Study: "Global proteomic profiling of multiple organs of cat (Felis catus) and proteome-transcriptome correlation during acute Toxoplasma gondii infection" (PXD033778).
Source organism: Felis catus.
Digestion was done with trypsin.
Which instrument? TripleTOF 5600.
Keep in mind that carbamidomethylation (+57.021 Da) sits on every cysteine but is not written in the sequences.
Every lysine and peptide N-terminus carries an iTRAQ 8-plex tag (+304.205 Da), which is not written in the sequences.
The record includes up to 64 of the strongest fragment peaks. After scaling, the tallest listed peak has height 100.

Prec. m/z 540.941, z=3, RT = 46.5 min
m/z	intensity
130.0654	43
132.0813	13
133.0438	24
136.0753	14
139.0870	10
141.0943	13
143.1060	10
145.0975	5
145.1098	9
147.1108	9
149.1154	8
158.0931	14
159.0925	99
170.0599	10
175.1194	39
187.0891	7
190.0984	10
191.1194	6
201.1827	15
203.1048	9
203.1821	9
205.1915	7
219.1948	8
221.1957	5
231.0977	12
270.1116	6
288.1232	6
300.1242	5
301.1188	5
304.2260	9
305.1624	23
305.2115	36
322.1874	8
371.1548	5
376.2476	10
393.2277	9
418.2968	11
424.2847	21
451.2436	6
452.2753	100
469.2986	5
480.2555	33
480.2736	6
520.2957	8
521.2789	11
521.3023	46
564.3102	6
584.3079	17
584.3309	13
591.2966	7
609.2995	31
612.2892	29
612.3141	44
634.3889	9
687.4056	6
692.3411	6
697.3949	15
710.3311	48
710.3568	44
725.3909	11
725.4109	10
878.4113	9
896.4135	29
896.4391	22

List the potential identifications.
FCIWTESAFR
Reliability: confident, 99%
Alternative assignments: none in contention

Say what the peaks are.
{"133.0438": "C(cam) immonium", "158.0931": "y1-NH3", "159.0925": "W immonium", "175.1194": "y1", "203.1048": "TE-CO internal", "231.0977": "TE internal", "305.1624": "y2-NH3", "305.2115": "tag ion", "322.1874": "y2", "393.2277": "y3", "424.2847": "a1", "452.2753": "b1", "480.2555": "y4", "584.3079": "a2", "591.2966": "y5-H2O", "609.2995": "y5", "612.3141": "b2", "692.3411": "y6-H2O", "697.3949": "a3", "710.3568": "y6", "725.3909": "b3", "878.4113": "y7-H2O", "896.4135": "y7"}

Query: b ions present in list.
b1, b2 and b3.

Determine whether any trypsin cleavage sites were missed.
Zero.

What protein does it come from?
Large ribosomal subunit protein uL4 (RPL4, A0ABI7XSW3), residues 272 to 281.